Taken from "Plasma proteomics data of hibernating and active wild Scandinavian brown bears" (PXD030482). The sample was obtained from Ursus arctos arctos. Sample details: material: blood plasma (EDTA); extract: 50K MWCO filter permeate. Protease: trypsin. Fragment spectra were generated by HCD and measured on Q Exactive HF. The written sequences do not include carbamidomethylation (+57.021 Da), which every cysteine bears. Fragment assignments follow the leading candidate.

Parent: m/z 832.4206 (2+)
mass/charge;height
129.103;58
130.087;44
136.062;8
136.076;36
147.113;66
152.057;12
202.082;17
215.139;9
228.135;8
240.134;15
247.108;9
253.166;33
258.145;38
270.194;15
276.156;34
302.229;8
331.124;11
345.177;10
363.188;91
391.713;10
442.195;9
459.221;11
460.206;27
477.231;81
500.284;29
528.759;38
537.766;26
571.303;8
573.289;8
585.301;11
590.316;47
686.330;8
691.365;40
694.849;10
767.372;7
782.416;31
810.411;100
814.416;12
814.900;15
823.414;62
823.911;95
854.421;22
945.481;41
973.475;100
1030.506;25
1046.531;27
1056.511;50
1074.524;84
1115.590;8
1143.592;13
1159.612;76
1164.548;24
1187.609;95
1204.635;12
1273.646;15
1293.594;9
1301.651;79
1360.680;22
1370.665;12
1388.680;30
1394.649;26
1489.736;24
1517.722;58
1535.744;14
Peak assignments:
m/z 147.113: y(1)
m/z 276.156: y(2)
m/z 363.188: y(3)
m/z 477.231: y(4)
m/z 590.316: y(5)
m/z 691.365: y(6)
m/z 854.421: y(7)
m/z 1164.548: y(11)
m/z 1293.594: y(12)
m/z 1394.649: y(13)
m/z 270.194: b(2)
m/z 500.284: b(4)
m/z 810.411: b(8)
m/z 973.475: b(9)
m/z 1074.524: b(10)
m/z 537.766: b(10)++
m/z 1187.609: b(11)
m/z 1301.651: b(12)
m/z 1388.680: b(13)
m/z 694.849: b(13)++
m/z 1517.722: b(14)
m/z 129.103: y(1)-H2O
m/z 130.087: y(1)-NH3
m/z 258.145: y(2)-H2O
m/z 345.177: y(3)-H2O
m/z 459.221: y(4)-H2O
m/z 460.206: y(4)-NH3
m/z 573.289: y(5)-NH3
m/z 253.166: b(2)-NH3
m/z 1056.511: b(10)-H2O
m/z 528.759: b(10)-H2O++
m/z 585.301: b(11)-H2O++
m/z 1370.665: b(13)-H2O
m/z 686.330: b(13)-NH3++
m/z 782.416: a(8)
m/z 945.481: a(9)
m/z 1046.531: a(10)
m/z 1159.612: a(11)
m/z 1360.680: a(13)
m/z 1489.736: a(14)
m/z 823.414: precursor-H2O++
m/z 823.911: precursor-NH3++
m/z 202.082: int. NS
m/z 215.139: int. TL
m/z 228.135: int. LN
m/z 331.124: int. NSE
m/z 136.076: immonium Y
Assignment: LRTEGD[-18.0106]GVYTLNSEK
Estimated confidence: 0.85
Also possible: none
Mods: dehydration on D6 | Molecular formula: C71H114N20O26 | Calculated monoisotopic mass: 1662.8213 Da | Error: +3.2 ppm | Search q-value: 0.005 | Observed mass: 1662.827 Da | Order taken from the database: L1-R2, G5-V8